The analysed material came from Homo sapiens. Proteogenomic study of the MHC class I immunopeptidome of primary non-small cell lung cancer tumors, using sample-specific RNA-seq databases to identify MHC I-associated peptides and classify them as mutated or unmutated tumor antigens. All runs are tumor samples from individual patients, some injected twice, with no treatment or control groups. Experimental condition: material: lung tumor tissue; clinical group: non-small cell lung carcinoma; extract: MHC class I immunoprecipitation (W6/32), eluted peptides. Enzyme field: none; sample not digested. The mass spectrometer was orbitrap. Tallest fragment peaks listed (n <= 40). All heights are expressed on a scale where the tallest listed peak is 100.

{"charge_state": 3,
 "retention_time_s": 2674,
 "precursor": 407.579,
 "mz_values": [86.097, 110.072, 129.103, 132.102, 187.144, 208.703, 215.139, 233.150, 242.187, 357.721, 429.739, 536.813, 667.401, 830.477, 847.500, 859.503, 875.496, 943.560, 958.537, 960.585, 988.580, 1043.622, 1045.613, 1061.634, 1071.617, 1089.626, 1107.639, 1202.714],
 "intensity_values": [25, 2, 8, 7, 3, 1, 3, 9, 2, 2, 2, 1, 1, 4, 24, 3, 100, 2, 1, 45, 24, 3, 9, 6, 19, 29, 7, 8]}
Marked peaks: 132.10: y1 +L, 233.15: y2 +T, 1107.64: y10, 667.40: b6, 875.50: b8 +AH, 988.58: b9 +I, 1089.63: b10 +T, 215.14: y2-H2O, 429.74: b8-NH3²⁺, 1071.62: b10-H2O, 847.50: a8, 960.59: a9, 1061.63: a10, 86.10: imm L/I, 110.07: imm H
Matches:
* LPRGSRAHITL (prob. 0.99)
Modifications: none
Elemental formula: C53H93N19O14
Calculated mass: 1219.7149 Da
Bond coverage: 5 of 10
Organism: Homo sapiens
Observed mass: 1219.715 Da
Stretches of unproven order: P2-R6, A7-H8